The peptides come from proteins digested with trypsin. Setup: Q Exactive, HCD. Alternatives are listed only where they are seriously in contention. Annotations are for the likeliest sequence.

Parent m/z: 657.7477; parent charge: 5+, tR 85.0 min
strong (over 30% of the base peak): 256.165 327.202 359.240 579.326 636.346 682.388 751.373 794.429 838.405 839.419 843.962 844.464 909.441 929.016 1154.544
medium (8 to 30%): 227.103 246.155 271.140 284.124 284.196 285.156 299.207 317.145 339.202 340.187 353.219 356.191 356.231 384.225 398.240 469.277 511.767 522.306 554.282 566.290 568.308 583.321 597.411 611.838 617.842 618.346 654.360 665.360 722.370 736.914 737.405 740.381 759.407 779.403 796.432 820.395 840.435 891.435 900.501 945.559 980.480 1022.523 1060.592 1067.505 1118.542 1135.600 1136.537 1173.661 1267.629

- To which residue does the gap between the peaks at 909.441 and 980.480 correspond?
  It works out to 71.039, which fits alanine (A) (residue mass 71.037).

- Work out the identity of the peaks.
  246.16 y2 | 359.24 y3 | 522.31 y4 | 579.33 y5 | 636.35 y6 | 751.37 y7 | 838.41 y8 | 909.44 y9 | 980.48 y10 | 1067.51 y11 | 1154.54 y12 | 1267.63 y13 | 256.17 b3 | 327.20 b4 | 398.24 b5 | 469.28 b6 | 583.32 b7 | 682.39 b8 | 796.43 b9 | 1022.52 b11 | 1135.60 b12 | 820.40 y8-H2O | 891.44 y9-H2O | 1136.54 y12-H2O | 566.29 b7-NH3 | 665.36 b8-NH3 | 779.40 b9-NH3 | 299.21 a4 | 227.10 int PE | 271.14 int GNV | 285.16 int ANV | 317.15 int SSAA | 340.19 int PEI | 356.19 int AANV | 384.23 int VIGN | 554.28 int PEIVD

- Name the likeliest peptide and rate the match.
  AALAAANVNPEIVDSVVIGNVISSAASDGGYLAR [0.99]

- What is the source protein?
  Mitochondrial 3-ketoacyl-coa thiolase (PSYICH_LOCUS5255, A0A9P0CQI2), residues 40 to 73.

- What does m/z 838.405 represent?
  The ion observed at m/z 838.405 is y8. It represents the last 8 residues (SDGGYLAR), charge 1+.

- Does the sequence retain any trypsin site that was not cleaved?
  Zero missed sites.

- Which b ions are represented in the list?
  b3, b4, b5, b6, b7, b8, b9, b11 and b12.